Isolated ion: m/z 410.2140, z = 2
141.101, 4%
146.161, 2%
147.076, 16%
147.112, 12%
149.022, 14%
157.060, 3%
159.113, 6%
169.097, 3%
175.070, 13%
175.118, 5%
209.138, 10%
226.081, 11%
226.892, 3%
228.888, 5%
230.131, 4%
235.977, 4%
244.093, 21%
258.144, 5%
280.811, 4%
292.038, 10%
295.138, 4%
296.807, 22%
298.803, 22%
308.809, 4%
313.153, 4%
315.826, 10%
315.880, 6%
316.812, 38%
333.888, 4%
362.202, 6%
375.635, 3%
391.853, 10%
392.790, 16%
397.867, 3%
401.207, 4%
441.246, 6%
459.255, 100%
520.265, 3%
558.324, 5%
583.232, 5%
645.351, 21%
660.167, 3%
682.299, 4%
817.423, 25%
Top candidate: SSSVPSQK
Chance of being right: 0.99
Modified residues: none
Chemical formula: C33H58N10O14
Mass error: +0.1 ppm
Share of listed intensity explained: 45%
Termini: one end was not made by the enzyme
Ions assigned: {"459.255": "y4", "244.093": "b3-18", "645.351": "y6", "147.076": "a2", "175.070": "b2", "147.112": "y1", "362.202": "y3", "441.246": "y4-18", "558.324": "y5", "258.144": "y2-17", "401.207": "precursor-18(2+)", "230.131": "y4(2+)", "157.060": "b2-18"}

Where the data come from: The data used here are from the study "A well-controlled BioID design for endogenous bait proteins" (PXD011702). Sample: Homo sapiens. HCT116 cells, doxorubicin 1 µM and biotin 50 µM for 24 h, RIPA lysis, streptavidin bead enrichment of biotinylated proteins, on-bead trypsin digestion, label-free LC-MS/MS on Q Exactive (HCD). Experimental condition: strain: HCT116; material: cells; treatment: doxorubicin and biotin; dose: doxorubicin 1 µM; biotin 50 µM; time: 24 h; medium: McCoy's 5A with dialyzed FBS; extract: streptavidin enrichment of biotinylated proteins. Proteolysis: trypsin. Acquisition instrument: Q Exactive. Multiply charged fragments may be listed at their singly charged m/z, since the data were charge-deconvoluted.